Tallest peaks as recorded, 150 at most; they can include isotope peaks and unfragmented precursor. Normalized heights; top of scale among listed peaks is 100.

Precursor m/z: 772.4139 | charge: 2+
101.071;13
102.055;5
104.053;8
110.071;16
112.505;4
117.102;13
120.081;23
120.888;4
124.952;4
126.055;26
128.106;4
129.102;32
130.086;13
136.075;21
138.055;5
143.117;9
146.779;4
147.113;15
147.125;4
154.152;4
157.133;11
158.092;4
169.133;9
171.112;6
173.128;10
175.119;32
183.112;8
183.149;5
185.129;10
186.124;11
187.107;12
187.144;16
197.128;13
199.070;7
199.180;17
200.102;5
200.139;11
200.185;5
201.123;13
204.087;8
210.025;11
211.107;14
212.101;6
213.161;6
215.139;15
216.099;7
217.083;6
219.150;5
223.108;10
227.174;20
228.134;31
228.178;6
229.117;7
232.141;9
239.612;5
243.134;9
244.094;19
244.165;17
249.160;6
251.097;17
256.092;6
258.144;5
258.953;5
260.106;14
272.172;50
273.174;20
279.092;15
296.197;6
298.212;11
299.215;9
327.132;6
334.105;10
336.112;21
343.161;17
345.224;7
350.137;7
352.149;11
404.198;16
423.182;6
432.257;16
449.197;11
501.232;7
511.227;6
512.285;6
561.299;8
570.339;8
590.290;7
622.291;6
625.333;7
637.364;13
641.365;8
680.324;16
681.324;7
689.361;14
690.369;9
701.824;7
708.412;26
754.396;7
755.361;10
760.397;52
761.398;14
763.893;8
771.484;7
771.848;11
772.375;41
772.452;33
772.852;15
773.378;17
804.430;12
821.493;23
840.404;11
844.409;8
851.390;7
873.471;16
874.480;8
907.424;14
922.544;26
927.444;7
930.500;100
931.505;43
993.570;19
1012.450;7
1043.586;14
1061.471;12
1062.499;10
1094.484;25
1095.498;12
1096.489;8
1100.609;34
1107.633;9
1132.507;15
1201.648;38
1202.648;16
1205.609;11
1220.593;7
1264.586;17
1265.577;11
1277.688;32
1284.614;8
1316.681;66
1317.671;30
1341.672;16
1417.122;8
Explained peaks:
m/z 175.119: y1 +R
m/z 232.141: y2 +G
m/z 345.224: y3 +L
m/z 432.257: y4 +S
m/z 561.299: y5 +E
m/z 689.361: y6 +Q
m/z 760.397: y7 +A
m/z 873.471: y8 +I
m/z 930.500: y9 +G
m/z 1043.586: y10 +I
m/z 1100.609: y11 +G
m/z 1201.648: y12 +T
m/z 1316.681: y13 +D
m/z 228.134: b2 +VQ
m/z 343.161: b3 +D
m/z 501.232: b5 +TG
m/z 158.092: y1-NH3
m/z 211.107: b2-NH3
m/z 200.139: a2
m/z 763.893: precursor-NH3 2+
m/z 258.144: int. SLG
m/z 101.071: imm Q
m/z 102.055: imm E
m/z 690.369: y6 13C
m/z 761.398: y7 13C
m/z 874.480: y8 13C
m/z 931.505: y9 13C
m/z 1202.648: y12 13C
Possible peptides: {"VQDTGIGIAQESLGR": 0.90}
Monoisotopic mass: 1542.8002 Da | Backbone bonds with an ion: 13 of 14 | Measured neutral mass: 1542.813 Da

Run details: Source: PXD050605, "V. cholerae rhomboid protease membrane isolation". The analysed material came from Vibrio cholerae O1 biovar El Tor str. N16961. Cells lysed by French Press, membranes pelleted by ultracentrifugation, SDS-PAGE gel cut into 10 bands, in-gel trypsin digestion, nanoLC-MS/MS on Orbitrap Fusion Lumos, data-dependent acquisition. Experimental condition: strain: N16961; material: membrane fraction; fraction: gel band 10. The peptides result from digestion with trypsin. MS/MS acquired on Orbitrap Fusion Lumos.